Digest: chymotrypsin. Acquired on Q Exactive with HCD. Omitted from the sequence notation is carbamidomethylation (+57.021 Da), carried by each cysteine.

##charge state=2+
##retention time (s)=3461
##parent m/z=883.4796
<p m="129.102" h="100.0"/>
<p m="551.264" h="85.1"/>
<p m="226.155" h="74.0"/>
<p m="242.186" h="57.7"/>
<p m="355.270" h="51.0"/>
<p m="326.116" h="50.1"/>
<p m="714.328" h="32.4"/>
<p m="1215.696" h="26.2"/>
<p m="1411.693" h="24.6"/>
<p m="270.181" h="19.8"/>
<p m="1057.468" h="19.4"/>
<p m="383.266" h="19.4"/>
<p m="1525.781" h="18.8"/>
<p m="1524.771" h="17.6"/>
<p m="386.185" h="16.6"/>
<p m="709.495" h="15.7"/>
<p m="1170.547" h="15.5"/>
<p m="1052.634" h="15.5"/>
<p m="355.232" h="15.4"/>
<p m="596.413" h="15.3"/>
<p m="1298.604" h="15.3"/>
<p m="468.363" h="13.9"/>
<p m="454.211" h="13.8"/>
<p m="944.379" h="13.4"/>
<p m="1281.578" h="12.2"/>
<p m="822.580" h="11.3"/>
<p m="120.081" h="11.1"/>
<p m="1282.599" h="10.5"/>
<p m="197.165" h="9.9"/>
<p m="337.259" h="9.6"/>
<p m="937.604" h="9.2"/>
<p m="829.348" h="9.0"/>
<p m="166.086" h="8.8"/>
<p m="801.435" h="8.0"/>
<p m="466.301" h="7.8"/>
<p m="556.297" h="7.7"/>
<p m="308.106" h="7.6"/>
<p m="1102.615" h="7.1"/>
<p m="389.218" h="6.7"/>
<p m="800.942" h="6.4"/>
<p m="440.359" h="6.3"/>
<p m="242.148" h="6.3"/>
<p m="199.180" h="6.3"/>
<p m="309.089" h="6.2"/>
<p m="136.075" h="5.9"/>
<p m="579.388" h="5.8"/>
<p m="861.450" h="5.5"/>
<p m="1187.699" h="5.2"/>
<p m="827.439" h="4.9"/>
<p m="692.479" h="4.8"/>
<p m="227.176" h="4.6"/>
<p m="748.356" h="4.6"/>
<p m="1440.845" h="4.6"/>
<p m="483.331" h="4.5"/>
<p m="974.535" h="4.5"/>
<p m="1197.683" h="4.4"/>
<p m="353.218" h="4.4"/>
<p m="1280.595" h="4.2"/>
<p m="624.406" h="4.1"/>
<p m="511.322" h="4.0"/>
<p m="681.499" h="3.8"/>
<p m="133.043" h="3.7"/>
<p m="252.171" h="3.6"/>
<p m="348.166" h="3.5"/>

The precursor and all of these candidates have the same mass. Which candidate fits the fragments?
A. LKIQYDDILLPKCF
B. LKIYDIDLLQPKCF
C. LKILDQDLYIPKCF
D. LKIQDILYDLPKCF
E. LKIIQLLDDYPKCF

E. b and y ion matches: 13 for A, 11 for B, 14 for C, 13 for D and 22 for E.

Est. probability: 99%
Annotated peaks:
| m/z | ion |
|---|---|
| 120.081 | imm. F |
| 133.043 | imm. C(cam) |
| 136.075 | imm. Y |
| 166.086 | y1 |
| 199.180 | internal II-CO |
| 226.155 | internal PK |
| 227.176 | internal II |
| 242.148 | internal IQ |
| 242.186 | b2 |
| 308.106 | y2-H2O |
| 326.116 | y2 |
| 337.259 | b3-H2O |
| 355.232 | internal IIQ |
| 355.270 | b3 |
| 386.185 | internal PKC |
| 389.218 | internal YPK |
| 454.211 | y3 |
| 483.331 | internal KIIQ |
| 551.264 | y4 |
| 579.388 | b5-NH3 |
| 596.413 | b5 |
| 681.499 | a6 |
| 709.495 | b6 |
| 714.328 | y5 |
| 800.942 | b13²⁺ |
| 822.580 | b7 |
| 829.348 | y6 |
| 937.604 | b8 |
| 944.379 | y7 |
| 1052.634 | b9 |
| 1057.468 | y8 |
| 1170.547 | y9 |
| 1187.699 | a10 |
| 1197.683 | b10-H2O |
| 1215.696 | b10 |
| 1280.595 | y10-H2O |
| 1281.578 | y10-NH3 |
| 1298.604 | y10 |
| 1411.693 | y11 |
| 1440.845 | b12 |
| 1524.771 | y12 |
| 1525.781 | y12+i |